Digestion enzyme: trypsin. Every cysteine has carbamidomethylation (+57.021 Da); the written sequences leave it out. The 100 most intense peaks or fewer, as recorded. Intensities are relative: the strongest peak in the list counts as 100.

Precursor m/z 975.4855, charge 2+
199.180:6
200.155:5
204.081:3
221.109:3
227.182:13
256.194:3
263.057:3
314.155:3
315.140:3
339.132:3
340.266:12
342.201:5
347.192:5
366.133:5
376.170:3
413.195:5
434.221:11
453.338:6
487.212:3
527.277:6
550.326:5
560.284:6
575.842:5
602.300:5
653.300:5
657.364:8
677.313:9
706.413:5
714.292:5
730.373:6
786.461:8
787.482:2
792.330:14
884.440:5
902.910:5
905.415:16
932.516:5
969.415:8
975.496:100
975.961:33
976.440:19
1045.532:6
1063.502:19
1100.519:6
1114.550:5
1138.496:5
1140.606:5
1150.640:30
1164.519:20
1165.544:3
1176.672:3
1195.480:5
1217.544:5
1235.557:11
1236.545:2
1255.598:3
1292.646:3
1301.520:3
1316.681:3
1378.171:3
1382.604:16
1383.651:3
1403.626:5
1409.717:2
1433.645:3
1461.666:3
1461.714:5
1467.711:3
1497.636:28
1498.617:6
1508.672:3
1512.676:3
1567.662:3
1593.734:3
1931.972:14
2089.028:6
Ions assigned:
* 347.192 = y3+
* 434.221 = y4+
* 677.313 = y6+
* 792.330 = y7+
* 905.415 = y8+
* 1063.502 = y10+
* 1164.519 = y11+
* 1235.557 = y12+
* 1382.604 = y13+
* 1497.636 = y14+
* 227.182 = b2+
* 340.266 = b3+
* 453.338 = b4+
* 786.461 = b7+
* 1045.532 = b10+
* 1217.544 = y12-H2O+
* 1433.645 = y14-CH4SO+
* 1593.734 = y15-NH3+
* 1140.606 = b11-H2O+
* 199.180 = a2+
* 975.496 = parent++
* 342.201 = LLD internal
* 1236.545 = y12+ 13C
* 1498.617 = y14+ 13C
Hits:
* ILLLDM(ox)ATSALDNESEAK - firm, 99%
Formula: C82H140N20O32S
Monoisotopic mass: 1948.9663 Da
Mass error: -5.1 ppm
Share of listed intensity explained: 53%
Bonds covered: 12 of 17
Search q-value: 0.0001
Precursor neutral mass: 1948.956 Da
Residues whose order the peaks leave open: S9-A10, N13-E14, E16-K18